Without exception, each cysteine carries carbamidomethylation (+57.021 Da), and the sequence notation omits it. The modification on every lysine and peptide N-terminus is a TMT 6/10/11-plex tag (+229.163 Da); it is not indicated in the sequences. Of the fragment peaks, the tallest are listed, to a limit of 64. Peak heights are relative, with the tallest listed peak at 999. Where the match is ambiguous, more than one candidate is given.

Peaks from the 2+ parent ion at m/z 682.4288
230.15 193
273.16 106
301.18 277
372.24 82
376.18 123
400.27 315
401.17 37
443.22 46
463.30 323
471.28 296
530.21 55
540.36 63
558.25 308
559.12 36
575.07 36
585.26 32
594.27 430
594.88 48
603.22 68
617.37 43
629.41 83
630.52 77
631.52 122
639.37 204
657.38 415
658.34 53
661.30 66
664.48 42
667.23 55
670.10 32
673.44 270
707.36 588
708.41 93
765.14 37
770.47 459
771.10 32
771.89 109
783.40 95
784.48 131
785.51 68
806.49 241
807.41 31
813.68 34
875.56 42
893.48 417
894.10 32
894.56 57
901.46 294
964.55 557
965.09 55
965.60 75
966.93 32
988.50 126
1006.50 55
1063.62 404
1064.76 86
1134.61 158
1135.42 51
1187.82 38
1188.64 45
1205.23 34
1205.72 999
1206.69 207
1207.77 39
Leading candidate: AVASVLMSK 0.99
Chemical formula: C55[13C]8H112N12[15N]2O16S
Calculated monoisotopic mass: 1362.8311 Da
Explained intensity: 68%
Bonds covered: 8 of 8
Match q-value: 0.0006
Protein match: Bifunctional aldehyde-alcohol dehydrogenase AdhE (adhE, P0A9Q8)
Taxon: Escherichia coli
Precursor neutral mass: 1362.843 Da
Residues the ladder does not order: none
Peak assignments: a1 (273.16), b1 (301.18), a2 (372.24), y1 (376.18), b2 (400.27), b2 13C (401.17), a3 (443.22), y2 (463.30), b3 (471.28), b4-H2O (540.36), b4 (558.25), b4 13C (559.12), y3 (594.27), a5 (629.41), b5-H2O (639.37), b5 (657.38), b5 13C (658.34), p-H2O^2 (673.44), y4 (707.36), y4 13C (708.41), b6 (770.47), y5 (806.49), y5 13C (807.41), y6-H2O (875.56), y6 (893.48), b7 (901.46), y7 (964.55), b8 (988.50), y8 (1063.62), y8 13C (1064.76)

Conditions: The sample was sourced from Escherichia coli. DH5-alpha E. coli grown in LB, lysed, trypsin-digested, TMT-labelled and multiplexed with varying carrier proteome and BSA; analysed on Orbitrap Fusion by data-dependent MS2 or SPS-MS3 with real-time search. Recorded for this sample: strain: DH5-alpha; material: cell lysate digest; medium: LB broth. Digested with trypsin. Setup: Orbitrap Fusion, CID. Low-resolution MS/MS; allow 0.5 m/z on fragment masses.